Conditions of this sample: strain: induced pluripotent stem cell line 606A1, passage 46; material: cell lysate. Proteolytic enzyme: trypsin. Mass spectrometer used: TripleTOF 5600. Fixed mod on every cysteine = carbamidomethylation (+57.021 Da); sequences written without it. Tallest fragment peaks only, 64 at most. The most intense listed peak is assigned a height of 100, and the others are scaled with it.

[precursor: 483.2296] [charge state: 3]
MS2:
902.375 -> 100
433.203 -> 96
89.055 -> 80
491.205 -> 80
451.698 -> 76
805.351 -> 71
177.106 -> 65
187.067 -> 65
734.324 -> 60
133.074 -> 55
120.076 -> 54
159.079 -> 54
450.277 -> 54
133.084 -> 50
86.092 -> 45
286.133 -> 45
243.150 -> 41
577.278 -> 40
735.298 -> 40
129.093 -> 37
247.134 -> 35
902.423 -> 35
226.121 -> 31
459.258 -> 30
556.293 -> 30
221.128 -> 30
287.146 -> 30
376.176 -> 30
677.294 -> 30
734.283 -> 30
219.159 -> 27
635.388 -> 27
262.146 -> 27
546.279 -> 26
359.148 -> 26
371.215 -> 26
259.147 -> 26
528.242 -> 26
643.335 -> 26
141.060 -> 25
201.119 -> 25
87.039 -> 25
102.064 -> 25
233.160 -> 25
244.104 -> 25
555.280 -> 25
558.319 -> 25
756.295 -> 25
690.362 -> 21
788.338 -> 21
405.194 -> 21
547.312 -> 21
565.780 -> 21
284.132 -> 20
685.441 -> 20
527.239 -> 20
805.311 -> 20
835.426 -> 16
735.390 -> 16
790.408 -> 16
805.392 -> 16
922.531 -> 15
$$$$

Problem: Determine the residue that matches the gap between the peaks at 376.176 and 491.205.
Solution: Here the gap is 115.029, a match for aspartate (D) with its residue mass of 115.027.

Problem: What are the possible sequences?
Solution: DAVFIPAGWDNDK
ID confidence: near certain

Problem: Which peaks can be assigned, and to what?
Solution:
159.08 → a_2
187.07 → b_2
286.13 → b_3
359.15 → y_6-17^2+
376.18 → y_3
433.20 → b_4
451.70 → y_8^2+
491.21 → y_4
546.28 → b_5
643.34 → b_6
677.29 → y_5
734.32 → y_6
805.35 → y_7
902.38 → y_8